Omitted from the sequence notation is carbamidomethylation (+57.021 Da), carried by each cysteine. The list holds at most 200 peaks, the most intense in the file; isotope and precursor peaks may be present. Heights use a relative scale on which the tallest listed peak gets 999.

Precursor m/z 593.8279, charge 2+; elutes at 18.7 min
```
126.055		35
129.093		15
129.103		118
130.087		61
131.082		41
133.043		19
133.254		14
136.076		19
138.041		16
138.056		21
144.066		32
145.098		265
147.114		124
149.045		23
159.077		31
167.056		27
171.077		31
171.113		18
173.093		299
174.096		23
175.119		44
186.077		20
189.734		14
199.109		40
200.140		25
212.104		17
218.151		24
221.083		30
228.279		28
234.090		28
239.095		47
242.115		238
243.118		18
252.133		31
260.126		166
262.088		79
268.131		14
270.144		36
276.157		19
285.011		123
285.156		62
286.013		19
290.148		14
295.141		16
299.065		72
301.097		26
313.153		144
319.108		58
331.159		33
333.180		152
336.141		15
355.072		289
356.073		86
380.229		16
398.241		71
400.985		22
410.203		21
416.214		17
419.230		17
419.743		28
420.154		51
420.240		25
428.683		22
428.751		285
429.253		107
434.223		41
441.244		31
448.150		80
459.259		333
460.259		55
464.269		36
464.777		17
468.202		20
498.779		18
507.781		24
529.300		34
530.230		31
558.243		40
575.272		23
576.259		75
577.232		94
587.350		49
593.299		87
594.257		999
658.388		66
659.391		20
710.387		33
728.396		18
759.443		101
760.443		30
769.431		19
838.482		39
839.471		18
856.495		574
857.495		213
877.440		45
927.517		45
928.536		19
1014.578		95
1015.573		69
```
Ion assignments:
mz,ion
147.114,y1 +K
218.151,y2 +A
459.259,y5 +PGS
587.350,y6 +K
658.388,y7 +A
759.443,y8 +T
380.229,y8++
856.495,y9 +P
428.751,y9++
464.269,y10++ +A
507.781,y11++ +S
173.093,b2 +TA
260.126,b3 +S
331.159,b4 +A
728.396,b8
129.103,y1-H2O
130.087,y1-NH3
200.140,y2-H2O
441.244,y5-H2O
838.482,y9-H2O
839.471,y9-NH3
419.743,y9-H2O++
420.240,y9-NH3++
498.779,y11-H2O++
242.115,b3-H2O
313.153,b4-H2O
410.203,b5-H2O
710.387,b8-H2O
145.098,a2
131.082,int(AS-CO)
159.077,int(AS)
171.113,int(PT-CO)
199.109,int(PT)
270.144,int(APT)
398.241,int(PTAK)
174.096,b2 M+1
243.118,b3-H2O M+1
429.253,y9++ M+1
460.259,y5 M+1
659.391,y7 M+1
760.443,y8 M+1
857.495,y9 M+1
Sequence: TASAPTAKPGSAK [almost certain]
Modified residues: none
Chemical formula: C50H87N15O18
Theoretical neutral mass: 1185.6354 Da
Precursor mass error: +5.0 ppm
Precursor neutral mass: 1185.641 Da

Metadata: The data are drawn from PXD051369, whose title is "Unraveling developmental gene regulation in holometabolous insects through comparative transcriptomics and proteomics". In terms of species, the sample is from Bombyx mori. Sample details: material: whole animal; time: egg, freshly laid (white); stage: egg. Proteins were digested with trypsin. Instrument and fragmentation method: Orbitrap Exploris 480, HCD.